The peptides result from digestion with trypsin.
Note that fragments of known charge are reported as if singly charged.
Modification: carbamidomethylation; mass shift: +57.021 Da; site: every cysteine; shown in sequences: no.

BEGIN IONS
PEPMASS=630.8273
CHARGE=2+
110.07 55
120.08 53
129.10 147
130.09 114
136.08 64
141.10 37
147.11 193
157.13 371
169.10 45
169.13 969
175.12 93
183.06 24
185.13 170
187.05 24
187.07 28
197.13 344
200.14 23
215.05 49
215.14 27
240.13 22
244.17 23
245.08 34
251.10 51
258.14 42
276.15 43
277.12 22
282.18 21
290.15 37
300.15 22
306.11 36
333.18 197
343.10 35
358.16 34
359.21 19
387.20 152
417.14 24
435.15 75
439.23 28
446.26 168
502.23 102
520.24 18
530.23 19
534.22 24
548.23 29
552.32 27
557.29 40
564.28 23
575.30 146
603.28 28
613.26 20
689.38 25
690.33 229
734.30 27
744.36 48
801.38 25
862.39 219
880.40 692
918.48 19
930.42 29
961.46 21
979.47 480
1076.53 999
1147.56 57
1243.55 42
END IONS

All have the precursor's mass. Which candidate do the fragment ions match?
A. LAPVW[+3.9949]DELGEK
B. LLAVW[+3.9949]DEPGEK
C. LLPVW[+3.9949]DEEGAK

A. Number of matched b and y ions: 12 for A, 4 for B and 2 for C.

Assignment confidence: 0.90
Peak assignments: 147.11 [y1] | 276.15 [y2] | 333.18 [y3] | 446.26 [y4] | 575.30 [y5] | 690.33 [y6] | 880.40 [y7] | 979.47 [y8] | 1076.53 [y9] | 1147.56 [y10] | 185.13 [b2] | 282.18 [b3] | 129.10 [y1-H2O] | 130.09 [y1-NH3] | 258.14 [y2-H2O] | 557.29 [y5-H2O] | 862.39 [y7-H2O] | 961.46 [y8-H2O] | 157.13 [a2] | 141.10 [int(AP-CO)] | 169.10 [int(AP)] | 169.13 [int(PV-CO)] | 187.07 [int(GE)] | 197.13 [int(PV)] | 245.08 [int(DE)] | 290.15 [int(VW[+3.9949])] | 300.15 [int(ELG)] | 306.11 [int(W[+3.9949]D)] | 358.16 [int(DEL)] | 387.20 [int(PVW[+3.9949])] | 417.14 [int(W[+3.9949]DE-H2O)] | 435.15 [int(W[+3.9949]DE)] | 502.23 [int(PVW[+3.9949]D)] | 534.22 [int(VW[+3.9949]DE)] | 548.23 [int(W[+3.9949]DEL)] | 744.36 [int(PVW[+3.9949]DEL)]